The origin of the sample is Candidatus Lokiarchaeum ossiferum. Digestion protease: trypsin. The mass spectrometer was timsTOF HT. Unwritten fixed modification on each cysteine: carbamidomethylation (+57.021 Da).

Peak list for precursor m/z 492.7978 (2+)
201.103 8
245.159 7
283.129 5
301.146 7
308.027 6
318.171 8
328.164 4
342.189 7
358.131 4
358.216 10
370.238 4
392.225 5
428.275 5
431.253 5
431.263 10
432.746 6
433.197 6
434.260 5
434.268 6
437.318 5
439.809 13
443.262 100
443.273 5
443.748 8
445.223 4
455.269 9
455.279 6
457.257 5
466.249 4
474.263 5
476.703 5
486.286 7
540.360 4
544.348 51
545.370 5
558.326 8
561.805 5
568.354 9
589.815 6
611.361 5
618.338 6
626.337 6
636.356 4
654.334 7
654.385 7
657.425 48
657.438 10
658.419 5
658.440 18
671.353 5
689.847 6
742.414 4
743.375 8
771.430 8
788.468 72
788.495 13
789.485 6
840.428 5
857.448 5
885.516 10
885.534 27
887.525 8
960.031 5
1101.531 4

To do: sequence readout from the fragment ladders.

The 2+ precursor ion, m/z 492.7978, has neutral mass 983.581 Da.

y-ion ladder, read starting at the C-terminus, from H2O plus a proton (19.018):
y? 318.171: +299.153 = possibly L/I + W (order not shown)
y? 431.263: +113.092 = L/I
y? 544.348: +113.085 = L/I
y? 657.425: +113.077 = L/I
y? 788.468: +131.043 = M
y? 885.516: +97.048 = P
Whole peptide (MH+) minus the last y ion: 99.07 = V

Reading, N- to C-terminus: VPMLLL(299.153 Da) (unresolved stretches are given as masses). Mass does not tell L from I, so L stands for either.

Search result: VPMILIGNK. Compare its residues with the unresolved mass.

299.153: GNK, 299.159 by calculation
The whole peptide comes to 983.584 Da, against 983.581 measured.

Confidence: near certain, 99%
Peak assignments:
* 318.171 = y_3
* 431.263 = y_4
* 544.348 = y_5
* 657.425 = y_6
* 788.468 = y_7
* 885.516 = y_8
* 443.262 = y_8++
* 328.164 = b_3
* 301.146 = y_3-NH3
* 771.430 = y_7-NH3
* 358.216 = int MIL
* 455.269 = int PMIL